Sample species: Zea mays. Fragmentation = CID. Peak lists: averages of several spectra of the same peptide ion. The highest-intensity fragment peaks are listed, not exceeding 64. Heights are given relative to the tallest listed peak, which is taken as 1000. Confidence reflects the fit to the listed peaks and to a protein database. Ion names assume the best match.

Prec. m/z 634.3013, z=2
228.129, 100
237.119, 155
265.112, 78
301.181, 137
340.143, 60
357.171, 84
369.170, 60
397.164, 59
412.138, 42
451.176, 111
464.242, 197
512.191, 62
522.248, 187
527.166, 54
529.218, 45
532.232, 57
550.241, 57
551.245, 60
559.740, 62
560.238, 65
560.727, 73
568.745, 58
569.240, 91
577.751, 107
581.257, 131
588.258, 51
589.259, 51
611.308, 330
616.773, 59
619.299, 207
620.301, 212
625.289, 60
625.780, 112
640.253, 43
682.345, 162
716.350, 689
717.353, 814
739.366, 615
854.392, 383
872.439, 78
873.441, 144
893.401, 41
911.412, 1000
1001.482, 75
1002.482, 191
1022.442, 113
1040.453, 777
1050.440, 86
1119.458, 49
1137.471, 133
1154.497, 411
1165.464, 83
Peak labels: b2 228.13 | y3 301.18 | b3-NH3 340.14 | b3 357.17 | b4-NH3 397.16 | y4 464.24 | b5-NH3 512.19 | b5 529.22 | y11-H2O^2 568.75 | y11-NH3^2 569.24 | y11^2 577.75 | y5 611.31 | precursor-H2O^2 625.29 | precursor-NH3^2 625.78 | b7-NH3 640.25 | y6 682.35 | y7 739.37 | y8 854.39 | y9-H2O 893.40 | y9 911.41 | y10-H2O 1022.44 | y10 1040.45 | y11-NH3 1137.47 | y11 1154.50
Plausible peptides: {"INEGDGAFYGPK": "99%"}
Modified residues: none
Formula: C57H82N14O19
Backbone bonds with an ion: 9 of 11
Order taken from the database: G10-K12